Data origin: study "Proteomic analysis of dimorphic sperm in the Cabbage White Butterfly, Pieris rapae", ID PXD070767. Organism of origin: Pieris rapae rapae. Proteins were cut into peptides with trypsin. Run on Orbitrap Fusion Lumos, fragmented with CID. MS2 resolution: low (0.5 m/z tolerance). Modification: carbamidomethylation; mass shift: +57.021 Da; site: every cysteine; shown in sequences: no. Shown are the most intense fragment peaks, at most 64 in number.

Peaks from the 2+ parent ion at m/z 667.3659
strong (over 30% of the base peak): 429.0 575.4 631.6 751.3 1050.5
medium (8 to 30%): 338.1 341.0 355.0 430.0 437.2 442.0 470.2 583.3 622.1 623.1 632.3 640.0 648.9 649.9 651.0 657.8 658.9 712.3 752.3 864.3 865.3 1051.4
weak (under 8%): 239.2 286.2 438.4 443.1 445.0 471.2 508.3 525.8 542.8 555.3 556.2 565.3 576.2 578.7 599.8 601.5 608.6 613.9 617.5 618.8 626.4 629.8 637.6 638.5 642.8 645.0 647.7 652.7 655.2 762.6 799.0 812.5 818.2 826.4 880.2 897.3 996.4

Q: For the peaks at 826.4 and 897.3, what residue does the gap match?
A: Spacing 70.9 -> alanine (A), residue mass 71.0.

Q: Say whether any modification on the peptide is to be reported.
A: No reportable modification.

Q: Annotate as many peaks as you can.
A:
m/z 338.1: y2 +YR
m/z 437.2: y3 +V
m/z 508.3: y4 +A
m/z 751.3: y6 +EN
m/z 864.3: y7 +I
m/z 1050.5: y8 +W
m/z 525.8: y8²⁺
m/z 575.4: y9²⁺ +V
m/z 470.2: b4
m/z 583.3: b5 +I
m/z 712.3: b6 +E
m/z 826.4: b7 +N
m/z 897.3: b8 +A
m/z 996.4: b9 +V
m/z 565.3: b5-H2O
m/z 555.3: a5
m/z 471.2: b4+i
m/z 752.3: y6+i
m/z 865.3: y7+i
m/z 1051.4: y8+i

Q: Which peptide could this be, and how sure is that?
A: IAVWIENAVYR [0.99]

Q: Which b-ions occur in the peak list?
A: b4, b5, b6, b7, b8 and b9.

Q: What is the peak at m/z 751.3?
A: The peak at m/z 751.3 is assigned to y6, which represents the last 6 residues (ENAVYR), charge 1+.